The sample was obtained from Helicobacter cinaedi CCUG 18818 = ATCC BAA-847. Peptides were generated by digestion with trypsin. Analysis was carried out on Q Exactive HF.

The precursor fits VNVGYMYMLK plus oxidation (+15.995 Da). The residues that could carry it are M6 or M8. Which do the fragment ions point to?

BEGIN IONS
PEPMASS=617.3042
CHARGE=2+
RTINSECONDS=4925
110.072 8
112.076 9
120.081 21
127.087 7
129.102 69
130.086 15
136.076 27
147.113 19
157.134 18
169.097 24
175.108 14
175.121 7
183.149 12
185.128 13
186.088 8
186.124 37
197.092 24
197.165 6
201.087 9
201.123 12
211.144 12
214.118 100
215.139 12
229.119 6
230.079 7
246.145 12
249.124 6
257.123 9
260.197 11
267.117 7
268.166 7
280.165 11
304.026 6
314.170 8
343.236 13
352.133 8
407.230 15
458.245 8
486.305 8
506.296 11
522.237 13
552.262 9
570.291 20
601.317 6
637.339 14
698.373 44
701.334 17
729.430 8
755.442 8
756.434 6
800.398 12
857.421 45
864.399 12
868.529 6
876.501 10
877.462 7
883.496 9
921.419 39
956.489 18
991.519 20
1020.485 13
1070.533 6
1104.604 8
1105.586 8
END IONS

Site assignment: M8 (VNVGYMYM[+15.9949]LK). Localization to M8 is in line with y3+ at 407.230 and y4+ at 570.291; localization to M6 is not.

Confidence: 99%
Ion assignments: y1-H2O+ (129.102); y1-NH3+ (130.086); Imm-Y (136.076); y1+ (147.113); a2+ (186.124); b2-NH3+ (197.092); b2+ (214.118); y2+ (260.197); y3-CH4SO+ (343.236); internal GYM (352.133); y3+ (407.230); y4-CH4SO+ (506.296); y4+ (570.291); y5-CH4SO+ (637.339); y5+ (701.334); y6-CH4SO+ (800.398); y7-CH4SO+ (857.421); y6+ (864.399); y7+ (921.419); y8-CH4SO+ (956.489); y8+ (1020.485); y9-CH4SO+ (1070.533)